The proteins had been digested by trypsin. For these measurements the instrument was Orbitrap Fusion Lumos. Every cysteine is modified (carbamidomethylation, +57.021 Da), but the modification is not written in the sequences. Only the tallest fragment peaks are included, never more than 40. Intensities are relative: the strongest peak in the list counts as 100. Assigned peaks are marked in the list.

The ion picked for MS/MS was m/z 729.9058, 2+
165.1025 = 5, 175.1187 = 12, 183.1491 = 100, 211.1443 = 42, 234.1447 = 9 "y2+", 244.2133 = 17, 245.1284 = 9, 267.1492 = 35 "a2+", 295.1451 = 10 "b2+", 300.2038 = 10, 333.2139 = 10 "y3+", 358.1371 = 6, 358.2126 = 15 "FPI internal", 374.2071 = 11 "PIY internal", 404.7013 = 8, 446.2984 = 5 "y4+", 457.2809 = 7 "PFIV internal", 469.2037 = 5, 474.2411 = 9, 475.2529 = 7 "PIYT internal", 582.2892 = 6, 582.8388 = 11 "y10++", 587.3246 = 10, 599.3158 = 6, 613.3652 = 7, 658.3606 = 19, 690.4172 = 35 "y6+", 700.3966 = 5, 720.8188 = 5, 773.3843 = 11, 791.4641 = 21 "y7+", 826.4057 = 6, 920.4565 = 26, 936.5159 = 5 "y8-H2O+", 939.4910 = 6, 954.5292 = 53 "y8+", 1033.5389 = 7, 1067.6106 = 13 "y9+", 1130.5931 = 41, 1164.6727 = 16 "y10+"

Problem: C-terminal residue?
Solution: K = lysine.

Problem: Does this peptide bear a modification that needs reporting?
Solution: No, none.

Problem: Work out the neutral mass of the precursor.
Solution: 1457.797 Da, found by subtracting 1.00728 from the m/z and multiplying the difference by 2.

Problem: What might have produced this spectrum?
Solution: FFPIYTPFIVSK
Reliability: 99%

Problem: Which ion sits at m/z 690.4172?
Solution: You are looking at y6+ at m/z 690.4172, which corresponds to the last 6 residues (PFIVSK), charge 1+.

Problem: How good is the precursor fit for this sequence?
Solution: Calc. m/z 729.9052, error +0.8 ppm.

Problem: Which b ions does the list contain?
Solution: b2.